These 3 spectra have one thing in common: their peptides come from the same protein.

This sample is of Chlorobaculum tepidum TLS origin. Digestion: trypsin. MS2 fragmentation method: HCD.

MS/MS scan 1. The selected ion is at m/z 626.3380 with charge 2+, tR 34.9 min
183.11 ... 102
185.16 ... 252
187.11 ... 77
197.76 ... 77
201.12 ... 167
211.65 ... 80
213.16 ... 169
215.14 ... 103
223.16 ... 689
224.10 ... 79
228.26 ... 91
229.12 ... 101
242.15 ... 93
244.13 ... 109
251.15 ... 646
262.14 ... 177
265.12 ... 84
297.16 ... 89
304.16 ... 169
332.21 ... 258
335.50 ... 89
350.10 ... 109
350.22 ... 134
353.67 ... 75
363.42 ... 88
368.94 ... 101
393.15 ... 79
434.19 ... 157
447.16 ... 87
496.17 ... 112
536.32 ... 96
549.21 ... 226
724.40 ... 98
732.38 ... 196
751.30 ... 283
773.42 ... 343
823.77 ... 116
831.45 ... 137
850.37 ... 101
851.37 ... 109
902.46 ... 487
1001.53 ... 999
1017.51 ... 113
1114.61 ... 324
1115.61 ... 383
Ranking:
1. HLVEAGLVEER (confidence 99%)
Ion assignments:
- LV-CO internal, 185.16
- VE-CO internal, 201.12
- LV internal, 213.16
- a2, 223.16
- VE internal, 229.12
- AGL internal, 242.15
- b2, 251.15
- y2, 304.16
- b3-H2O, 332.21
- b3, 350.22
- y7, 773.42
- y8, 902.46
- y9, 1001.53
- y10, 1114.61
- y10 M+1, 1115.61

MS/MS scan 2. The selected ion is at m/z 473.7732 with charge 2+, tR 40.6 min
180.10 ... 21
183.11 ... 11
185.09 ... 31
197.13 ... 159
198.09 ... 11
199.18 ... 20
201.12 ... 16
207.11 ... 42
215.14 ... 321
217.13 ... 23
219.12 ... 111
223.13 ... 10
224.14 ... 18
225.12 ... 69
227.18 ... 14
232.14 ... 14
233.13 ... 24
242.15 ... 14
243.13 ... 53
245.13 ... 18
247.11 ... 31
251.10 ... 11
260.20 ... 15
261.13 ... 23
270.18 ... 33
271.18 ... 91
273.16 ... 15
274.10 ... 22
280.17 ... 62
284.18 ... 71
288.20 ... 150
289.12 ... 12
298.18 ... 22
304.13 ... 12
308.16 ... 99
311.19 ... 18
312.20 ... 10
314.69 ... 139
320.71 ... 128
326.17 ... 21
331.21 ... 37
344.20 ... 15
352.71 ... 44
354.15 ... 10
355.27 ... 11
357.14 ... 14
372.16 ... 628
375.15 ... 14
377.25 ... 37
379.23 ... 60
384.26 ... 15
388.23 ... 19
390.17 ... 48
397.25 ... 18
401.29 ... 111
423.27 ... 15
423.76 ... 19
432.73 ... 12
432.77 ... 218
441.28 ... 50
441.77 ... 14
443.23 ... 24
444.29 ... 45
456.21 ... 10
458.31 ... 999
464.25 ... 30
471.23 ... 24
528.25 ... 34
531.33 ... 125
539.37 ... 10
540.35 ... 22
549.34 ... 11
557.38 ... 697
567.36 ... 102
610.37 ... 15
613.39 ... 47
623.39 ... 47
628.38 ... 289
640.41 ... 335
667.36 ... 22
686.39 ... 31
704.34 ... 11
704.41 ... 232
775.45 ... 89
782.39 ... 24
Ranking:
1. ELM(ox)VGLLR (confidence 99%)
Ion assignments:
- LL-CO internal, 199.18
- a2, 215.14
- M(ox)V-CO internal, 219.12
- b2-H2O, 225.12
- LL internal, 227.18
- LM(ox)-CO internal, 233.13
- b2, 243.13
- M(ox)V internal, 247.11
- LM(ox) internal, 261.13
- VGL internal, 270.18
- y2-NH3, 271.18
- y2, 288.20
- M(ox)VG internal, 304.13
- y6-CH4SO^2+, 320.71
- b3-CH4SO, 326.17
- y6-NH3^2+, 344.20
- y6^2+, 352.71
- b3-H2O, 372.16
- y3-NH3, 384.26
- b3, 390.17
- y3, 401.29
- y4-NH3, 441.28
- precursor-CH4SO^2+, 441.77
- y4, 458.31
- b4-H2O, 471.23
- b5-H2O, 528.25
- y5-NH3, 540.35
- y5, 557.38
- y6-CH4SO, 640.41
- y6, 704.41

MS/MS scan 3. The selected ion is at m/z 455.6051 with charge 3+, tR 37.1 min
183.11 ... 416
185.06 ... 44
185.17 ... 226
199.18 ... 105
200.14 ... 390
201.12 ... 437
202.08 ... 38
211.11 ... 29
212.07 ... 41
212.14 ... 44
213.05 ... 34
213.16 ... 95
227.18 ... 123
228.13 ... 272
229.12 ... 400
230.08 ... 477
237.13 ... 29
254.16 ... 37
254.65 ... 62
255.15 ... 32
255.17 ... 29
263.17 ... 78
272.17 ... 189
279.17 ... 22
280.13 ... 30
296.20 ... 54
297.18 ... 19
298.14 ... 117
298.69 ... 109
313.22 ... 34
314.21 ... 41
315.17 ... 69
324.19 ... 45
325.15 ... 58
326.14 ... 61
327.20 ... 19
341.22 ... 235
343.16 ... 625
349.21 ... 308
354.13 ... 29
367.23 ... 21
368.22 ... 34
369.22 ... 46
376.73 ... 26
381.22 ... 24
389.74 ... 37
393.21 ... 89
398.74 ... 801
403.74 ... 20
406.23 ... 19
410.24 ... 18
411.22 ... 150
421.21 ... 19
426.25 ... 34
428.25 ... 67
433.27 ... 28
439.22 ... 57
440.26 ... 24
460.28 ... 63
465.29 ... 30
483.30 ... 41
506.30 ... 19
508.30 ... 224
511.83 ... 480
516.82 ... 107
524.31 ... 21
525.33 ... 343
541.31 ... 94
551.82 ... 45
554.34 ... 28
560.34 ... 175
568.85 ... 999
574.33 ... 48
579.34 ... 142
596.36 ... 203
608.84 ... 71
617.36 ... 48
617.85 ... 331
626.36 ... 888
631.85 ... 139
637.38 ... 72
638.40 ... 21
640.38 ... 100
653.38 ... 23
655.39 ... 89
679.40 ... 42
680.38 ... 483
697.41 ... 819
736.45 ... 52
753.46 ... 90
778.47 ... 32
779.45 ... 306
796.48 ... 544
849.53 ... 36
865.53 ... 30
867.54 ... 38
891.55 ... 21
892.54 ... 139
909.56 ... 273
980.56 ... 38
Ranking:
1. LDNLLVTAPRPR (confidence 99%)
Ion assignments:
- LV-CO internal, 185.17
- LL-CO internal, 199.18
- NL-CO internal, 200.14
- a2, 201.12
- DN-CO internal, 202.08
- b2-H2O, 211.11
- LV internal, 213.16
- LL internal, 227.18
- NL internal, 228.13
- b2, 229.12
- DN internal, 230.08
- y2-H2O, 254.16
- y4-NH3^2+, 254.65
- y2-NH3, 255.15
- y4^2+, 263.17
- y2, 272.17
- LVT-H2O internal, 296.20
- y5^2+, 298.69
- LVT internal, 314.21
- a3, 315.17
- b3-H2O, 325.15
- b3-NH3, 326.14
- NLL internal, 341.22
- b3, 343.16
- y6^2+, 349.21
- y7-H2O^2+, 389.74
- y7^2+, 398.74
- TAPR internal, 426.25
- b4-NH3, 439.22
- y4-NH3, 508.30
- y9^2+, 511.83
- y4, 525.33
- y10-NH3^2+, 560.34
- y10^2+, 568.85
- y5-NH3, 579.34
- y5, 596.36
- y11-H2O^2+, 617.36
- y11-NH3^2+, 617.85
- y11^2+, 626.36
- y6-H2O, 679.40
- y6-NH3, 680.38
- y6, 697.41
- y7-H2O, 778.47
- y7-NH3, 779.45
- y7, 796.48
- y8-H2O, 891.55
- y8-NH3, 892.54
- y8, 909.56

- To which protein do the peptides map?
  Schlafen AlbA-2 domain-containing protein (CT0676, Q8KEL2).

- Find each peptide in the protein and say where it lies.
  ELMVGLLR (277-284), LDNLLVTAPRPR (337-348), HLVEAGLVEER (460-470).

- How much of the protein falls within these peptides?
  31 of 565 residues covered (5%).